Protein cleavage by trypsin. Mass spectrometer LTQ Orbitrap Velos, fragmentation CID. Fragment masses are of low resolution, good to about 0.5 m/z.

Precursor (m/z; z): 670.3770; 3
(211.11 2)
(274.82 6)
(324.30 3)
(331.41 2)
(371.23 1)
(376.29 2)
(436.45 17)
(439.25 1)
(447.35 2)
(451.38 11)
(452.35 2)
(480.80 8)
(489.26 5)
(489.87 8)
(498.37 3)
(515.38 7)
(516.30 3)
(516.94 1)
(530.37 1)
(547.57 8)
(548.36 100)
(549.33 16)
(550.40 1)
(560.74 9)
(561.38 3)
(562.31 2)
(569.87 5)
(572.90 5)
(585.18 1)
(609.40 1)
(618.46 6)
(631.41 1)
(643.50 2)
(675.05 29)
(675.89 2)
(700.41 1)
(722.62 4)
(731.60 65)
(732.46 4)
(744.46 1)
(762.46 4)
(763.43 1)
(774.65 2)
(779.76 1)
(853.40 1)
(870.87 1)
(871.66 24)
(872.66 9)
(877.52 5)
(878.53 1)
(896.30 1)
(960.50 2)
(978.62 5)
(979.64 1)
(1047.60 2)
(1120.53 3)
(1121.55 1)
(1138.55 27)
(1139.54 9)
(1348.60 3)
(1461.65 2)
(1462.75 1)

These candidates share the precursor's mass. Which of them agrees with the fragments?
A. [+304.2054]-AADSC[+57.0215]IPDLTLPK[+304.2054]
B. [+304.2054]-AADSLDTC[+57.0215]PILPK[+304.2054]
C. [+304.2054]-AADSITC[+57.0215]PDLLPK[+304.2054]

B, namely [+304.2054]-AADSLDTC[+57.0215]PILPK[+304.2054]. Matched b and y fragment ions: 10 for A, 17 for B and 12 for C.

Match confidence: 99%
What each peak is: 451.38 = y_1 | 548.36 = y_2 | 274.82 = y_2^2+ | 871.66 = y_5 | 436.45 = y_5^2+ | 376.29 = b_1 | 447.35 = b_2 | 762.46 = b_5 | 877.52 = b_6 | 978.62 = b_7 | 489.87 = b_7^2+ | 1138.55 = b_8 | 569.87 = b_8^2+ | 618.46 = b_9^2+ | 1348.60 = b_10 | 675.05 = b_10^2+ | 731.60 = b_11^2+ | 643.50 = y_3-H2O | 960.50 = b_7-H2O | 480.80 = b_7-H2O^2+ | 1120.53 = b_8-H2O | 560.74 = b_8-H2O^2+ | 722.62 = b_11-H2O^2+ | 452.35 = y_1 isotope | 549.33 = y_2 isotope | 763.43 = b_5 isotope | 872.66 = y_5 isotope | 878.53 = b_6 isotope | 979.64 = b_7 isotope | 1121.55 = b_8-H2O isotope | 1139.54 = b_8 isotope